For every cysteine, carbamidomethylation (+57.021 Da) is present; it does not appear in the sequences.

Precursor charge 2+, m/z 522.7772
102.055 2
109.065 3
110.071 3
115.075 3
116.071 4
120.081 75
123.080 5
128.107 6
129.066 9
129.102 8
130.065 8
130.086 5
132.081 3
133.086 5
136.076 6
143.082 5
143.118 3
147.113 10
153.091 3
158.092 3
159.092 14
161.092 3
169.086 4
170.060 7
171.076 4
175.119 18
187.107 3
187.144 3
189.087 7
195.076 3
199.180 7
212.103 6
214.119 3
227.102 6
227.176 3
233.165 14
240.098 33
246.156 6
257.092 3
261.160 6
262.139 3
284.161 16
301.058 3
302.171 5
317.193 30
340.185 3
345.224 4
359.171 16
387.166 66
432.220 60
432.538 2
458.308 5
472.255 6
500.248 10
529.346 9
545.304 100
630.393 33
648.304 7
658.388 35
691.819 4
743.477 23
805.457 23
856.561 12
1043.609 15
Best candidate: [-17.0265]-QQFLLDAAR
Probability correct: 0.99
Close rivals: none close
Monoisotopic mass: 1043.5400 Da
Mass error: -0.1 ppm
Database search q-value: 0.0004
Neutral mass: 1043.540 Da
Stretches of unproven order: Q1-Q2
Peak assignments: 545.30 = y5; 120.08 = imm. F; 387.17 = b3; 432.22 = y4; 658.39 = y6; 240.10 = b2; 317.19 = y3; 805.46 = y7; 175.12 = y1; 359.17 = a3; 233.17 = int. FL-28; 500.25 = b4; 199.18 = int. LL-28; 212.10 = a2; 472.26 = a4; 261.16 = int. FL; 246.16 = y2; 143.08 = int. AA; 227.18 = int. LL; 158.09 = y1-17

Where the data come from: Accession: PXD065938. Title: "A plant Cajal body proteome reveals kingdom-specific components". In terms of species, the sample is from Nicotiana benthamiana. Experimental condition: material: leaf nuclear fractions and isolated Cajal bodies; extract: fluorescence-activated sorted nuclei and particles, crosslink reversed; method: label-free, Orbitrap Exploris 480, top20 HCD; pooled peak list. The proteins were cleaved with trypsin. Fragment peaks have been charge-reduced to 1+ wherever their charge could be determined.